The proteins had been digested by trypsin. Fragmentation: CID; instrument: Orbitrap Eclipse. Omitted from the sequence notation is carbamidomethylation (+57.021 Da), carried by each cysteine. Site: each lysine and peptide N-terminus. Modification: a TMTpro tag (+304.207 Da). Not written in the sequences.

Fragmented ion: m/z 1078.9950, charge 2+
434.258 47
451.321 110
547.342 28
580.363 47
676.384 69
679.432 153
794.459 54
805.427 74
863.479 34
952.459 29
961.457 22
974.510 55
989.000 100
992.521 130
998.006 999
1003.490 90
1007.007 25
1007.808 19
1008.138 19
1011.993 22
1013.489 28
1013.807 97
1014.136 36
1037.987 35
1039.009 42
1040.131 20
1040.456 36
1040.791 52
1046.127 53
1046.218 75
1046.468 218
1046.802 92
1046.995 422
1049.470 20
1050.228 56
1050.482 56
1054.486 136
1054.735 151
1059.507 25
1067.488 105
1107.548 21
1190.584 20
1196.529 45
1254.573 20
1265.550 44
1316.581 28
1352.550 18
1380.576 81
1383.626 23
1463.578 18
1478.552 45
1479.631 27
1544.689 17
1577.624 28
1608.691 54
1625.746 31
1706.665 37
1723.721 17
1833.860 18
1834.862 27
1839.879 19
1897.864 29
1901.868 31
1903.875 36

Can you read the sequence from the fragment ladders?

Precursor: m/z 1078.9950; charge: 2+; neutral mass: 2155.975 Da.

Take water plus a proton (19.018) as the start and read the y series from the C-terminus:
y1 451.321: +432.303 = K(+304.21)
y2 580.363: +129.042 = E
y3 679.432: +99.069 = V
y4 794.459: +115.027 = D
y5 961.457: +166.998 = S(+79.97)
y? 1352.550: +391.093 = a gap, not read here
y? 1723.721: +371.171 = a gap, not read here
Gap from the last y ion to MH+: 433.26 = E with the terminal +304.21

The b ions, taken from the N-terminus, build up from a proton (1.007):
b1 434.258: +433.251 = E with the terminal +304.21
b2 547.342: +113.084 = L/I
b3 676.384: +129.042 = E
b4 805.427: +129.043 = E
b5 952.459: +147.032 = M(+15.99)
b6 1067.488: +115.029 = D
b7 1196.529: +129.041 = E
b? 1478.552: +282.023 = a gap, not read here
b? 1577.624: +99.072 = V
b? 1706.665: +129.041 = E
Last b ion to MH+ minus water: 432.31 = K(+304.21)

With a calculated mass of 2155.973 Da, ELEEM(ox)DES(ph)DVEK is the matched peptide. The mass differences alone cannot distinguish L from I.

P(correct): 99%
Interpreted peaks: 451.321 y1, 580.363 y2, 679.432 y3, 794.459 y4, 961.457 y5, 1352.550 y8, 1723.721 y11, 434.258 b1, 547.342 b2, 676.384 b3, 805.427 b4, 952.459 b5, 1067.488 b6, 1196.529 b7, 1478.552 b9, 1577.624 b10, 1706.665 b11, 863.479 y5-98, 992.521 y6-98, 1107.548 y7-98, 1383.626 y9-98, 1625.746 y11-98, 1003.490 b6-64, 1049.470 b6-18, 1265.550 b8-98, 1380.576 b9-98, 1608.691 b11-98, 1046.995 p-64(2+)